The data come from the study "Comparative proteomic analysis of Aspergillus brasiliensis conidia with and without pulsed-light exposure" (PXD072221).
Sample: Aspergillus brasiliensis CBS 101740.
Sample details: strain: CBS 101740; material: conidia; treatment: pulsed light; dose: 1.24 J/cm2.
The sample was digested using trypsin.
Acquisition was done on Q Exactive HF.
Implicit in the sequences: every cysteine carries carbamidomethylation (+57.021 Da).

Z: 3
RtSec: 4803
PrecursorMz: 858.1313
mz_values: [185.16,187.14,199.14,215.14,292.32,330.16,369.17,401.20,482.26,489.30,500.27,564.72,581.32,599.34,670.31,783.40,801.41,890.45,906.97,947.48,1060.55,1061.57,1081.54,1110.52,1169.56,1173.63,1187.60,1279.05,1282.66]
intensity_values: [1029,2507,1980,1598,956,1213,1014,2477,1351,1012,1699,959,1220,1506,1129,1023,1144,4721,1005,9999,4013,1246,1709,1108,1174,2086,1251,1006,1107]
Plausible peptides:
1. TLDAVVSAAQSGSIVIIGGGDTATVAAK - highly likely, 90%
Modifications: none
Elemental formula: C110H190N30O40
Calculated monoisotopic mass: 2571.3756 Da
Intensity explained: 75%
Bond coverage: 11 of 27
Source protein: Phosphoglycerate kinase (ASPBRDRAFT_121608, A0A1L9UQT3)
Position in protein: 355-382
Order not shown by the fragments: T1-L2, S7-S13, I14-V15, G19-A23, T24-K28
Matched peaks: {"489.30": "y(5)", "890.45": "y(10)", "947.48": "y(11)", "1060.55": "y(12)", "1173.63": "y(13)", "215.14": "b(2)", "330.16": "b(3)", "401.20": "b(4)", "500.27": "b(5)", "599.34": "b(6)", "1187.60": "b(13)", "482.26": "b(5)-H2O", "581.32": "b(6)-H2O", "1169.56": "b(13)-H2O", "1282.66": "b(14)-H2O", "187.14": "a(2)", "199.14": "internal VV"}